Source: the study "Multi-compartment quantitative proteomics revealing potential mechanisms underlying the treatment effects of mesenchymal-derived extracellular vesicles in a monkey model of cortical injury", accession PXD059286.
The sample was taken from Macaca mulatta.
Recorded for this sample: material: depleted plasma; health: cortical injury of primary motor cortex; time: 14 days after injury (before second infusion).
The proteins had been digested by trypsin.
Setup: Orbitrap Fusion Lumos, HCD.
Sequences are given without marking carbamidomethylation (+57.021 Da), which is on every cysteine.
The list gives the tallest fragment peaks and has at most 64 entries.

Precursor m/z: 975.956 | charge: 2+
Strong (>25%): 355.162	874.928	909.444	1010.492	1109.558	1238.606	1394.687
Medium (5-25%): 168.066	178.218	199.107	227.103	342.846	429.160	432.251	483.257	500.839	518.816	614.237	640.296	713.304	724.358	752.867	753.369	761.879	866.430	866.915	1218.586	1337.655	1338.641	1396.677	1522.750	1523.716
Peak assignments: [(199.107, "internal-PE-CO"), (227.103, "internal-PE"), (355.162, "internal-PEQ"), (429.160, "b4+"), (432.251, "y3+"), (614.237, "b6+"), (640.296, "internal-PEQGVE"), (713.304, "b7+"), (724.358, "y5+"), (752.867, "y13-H2O++"), (753.369, "y13-NH3++"), (761.879, "y13++"), (866.430, "y15-NH3++"), (874.928, "y15++"), (909.444, "y7+"), (1010.492, "y8+"), (1109.558, "y9+"), (1238.606, "y10+"), (1337.655, "y11+"), (1394.687, "y12+"), (1522.750, "y13+")]
ID: SDPEQGVEVTGQYEREK [almost certain, 99%]
PTMs: none | Formula: C81H127N23O33 | Monoisotopic mass: 1949.8967 Da | Share of listed intensity explained: 81% | Order not fixed by the main ion series: S1-D2, P3-E4, G11-Q12, Y13-E14, R15-K17